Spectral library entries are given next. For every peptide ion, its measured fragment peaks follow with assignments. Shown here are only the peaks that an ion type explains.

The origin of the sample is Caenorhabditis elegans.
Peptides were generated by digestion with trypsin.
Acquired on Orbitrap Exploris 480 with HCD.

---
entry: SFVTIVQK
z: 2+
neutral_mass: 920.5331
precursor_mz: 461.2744
mz_array: [120.0801,129.1014,130.0858,147.1119,173.1275,183.1111,185.1645,187.1428,197.1273,201.1222,207.1115,213.1583,215.1373,228.1329,235.1064,244.1647,257.1596,258.1428,275.1697,296.1956,314.2050,334.1737,374.2375,413.2748,417.2109,442.2662,487.3207,588.3680,669.4227,687.4358,834.5034]
intensity_array: [20.4,13.1,4.7,9.7,4.2,3.0,1.9,4.0,1.1,8.8,100.0,1.7,6.0,5.1,31.6,1.8,6.9,10.7,12.1,7.5,5.0,2.4,13.2,3.7,1.9,1.2,7.5,29.0,2.0,34.7,1.2]
label: ["immonium F","y1-H2O","y1-NH3","y1","int(VT-CO)","int(VT-H2O)","int(IV-CO)","int(TI-CO)","int(TI-H2O)","int(VT)","a2","int(IV)","int(TI)","int(VQ)","b2","y4++","y2-H2O","y2-NH3","y2","int(VTI-H2O)","int(VTI)","b3","y3","int(VTIV)","b4-H2O","int(TIVQ)","y4","y5","y6-H2O","y6","y7"]
Match confidence: 99%

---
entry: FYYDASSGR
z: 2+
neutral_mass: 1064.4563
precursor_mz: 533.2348
mz_array: [120.0801,136.0750,175.1183,283.1424,311.1382,406.2028,477.2386,592.2665,755.3296,918.3882]
intensity_array: [55.1,86.4,8.7,70.2,15.8,14.3,33.1,37.3,100.0,16.0]
label: ["immonium F","immonium Y","y1","a2","b2","y4","y5","y6","y7","y8"]
Match confidence: 99%

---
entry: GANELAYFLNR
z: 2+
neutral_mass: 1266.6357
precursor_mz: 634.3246
mz_array: [120.0799,129.0652,136.0752,175.1182,216.0968,226.0812,243.1078,244.0914,272.1318,289.1610,355.1199,357.1724,372.1511,402.2416,457.2363,468.2104,485.2322,549.3116,712.3732,783.4099,896.4938,1025.5391]
intensity_array: [16.7,12.6,10.0,15.9,11.7,13.7,12.8,28.2,4.1,9.2,5.1,8.6,12.0,7.8,6.1,4.1,8.0,23.4,57.5,100.0,46.5,14.2]
label: ["immonium F","b2","immonium Y","y1","int(NE-CO)","b3-NH3","b3","int(NE)","y2-NH3","y2","b4-NH3","int(NEL)","b4","y3","a5","b5-NH3","b5","y4","y5","y6","y7","y8"]
Match confidence: 99%

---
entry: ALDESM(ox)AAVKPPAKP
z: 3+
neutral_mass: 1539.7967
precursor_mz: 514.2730
mz_array: [157.1328,185.1270,244.1653,394.2424,509.3059,556.8091,637.4015,678.8398,679.3464,807.5021,878.5432]
intensity_array: [100.0,30.5,10.8,40.6,26.6,7.9,12.3,9.8,11.6,10.1,11.6]
label: ["a2","b2","y2","y4-H2O","y5","y11++","y6","y13++","y13++ isotope","y8","y9"]
Match confidence: 99%